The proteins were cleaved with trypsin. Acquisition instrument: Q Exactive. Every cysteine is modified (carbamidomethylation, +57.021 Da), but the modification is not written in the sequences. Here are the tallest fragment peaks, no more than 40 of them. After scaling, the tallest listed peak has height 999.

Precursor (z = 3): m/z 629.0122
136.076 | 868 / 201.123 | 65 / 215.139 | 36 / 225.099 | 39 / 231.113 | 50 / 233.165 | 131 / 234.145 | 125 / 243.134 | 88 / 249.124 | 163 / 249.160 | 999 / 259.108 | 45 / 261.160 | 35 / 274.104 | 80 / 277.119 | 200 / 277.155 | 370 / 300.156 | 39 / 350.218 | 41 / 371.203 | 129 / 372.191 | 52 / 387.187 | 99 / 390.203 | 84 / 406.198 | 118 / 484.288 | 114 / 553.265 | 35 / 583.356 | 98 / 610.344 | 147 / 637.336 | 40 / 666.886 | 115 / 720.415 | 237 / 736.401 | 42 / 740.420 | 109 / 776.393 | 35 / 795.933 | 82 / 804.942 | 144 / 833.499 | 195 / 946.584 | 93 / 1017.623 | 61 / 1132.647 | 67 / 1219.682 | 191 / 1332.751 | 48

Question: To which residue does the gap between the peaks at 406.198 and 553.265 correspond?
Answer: The spacing of 147.067 matches phenylalanine (F), whose residue mass is 147.068.

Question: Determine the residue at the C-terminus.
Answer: Lysine, i.e. K.

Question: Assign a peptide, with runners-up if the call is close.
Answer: YLEFISDAIIHVLHSK
Estimated probability: 99%

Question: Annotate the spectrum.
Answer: 249.160 a2; 136.076 Y immonium; 277.155 b2; 720.415 y6; 277.119 EF internal; 833.499 y7; 1219.682 y11; 249.124 EF-CO internal; 610.344 y11 2+; 804.942 y14 2+; 233.165 FI-CO internal; 371.203 y3; 234.145 y2; 406.198 b3; 666.886 y12 2+; 484.288 y4; 740.420 y13 2+; 387.187 ISDA internal; 583.356 y5; 946.584 y8; 243.134 LE internal; 390.203 LEF internal; 795.933 y14-H2O 2+; 274.104 SDA internal; 1132.647 y10; 201.123 IS internal; 1017.623 y9; 372.191 LEF-H2O internal; 259.108 EF-H2O internal; 350.218 IHV internal; 225.099 HS internal; 300.156 DAI internal; 215.139 LE-CO internal; 261.160 FI internal; 553.265 b4

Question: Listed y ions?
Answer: y2, y3, y4, y5, y6, y7, y8, y9, y10, y11, y12, y13 and y14.

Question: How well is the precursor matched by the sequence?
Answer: We calculate m/z 629.0121, so the error is +0.1 ppm.

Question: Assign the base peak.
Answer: The peak at m/z 249.160 belongs to a2, i.e. the first 2 residues (YL), charge 1+, minus CO.

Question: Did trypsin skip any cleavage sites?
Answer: Zero.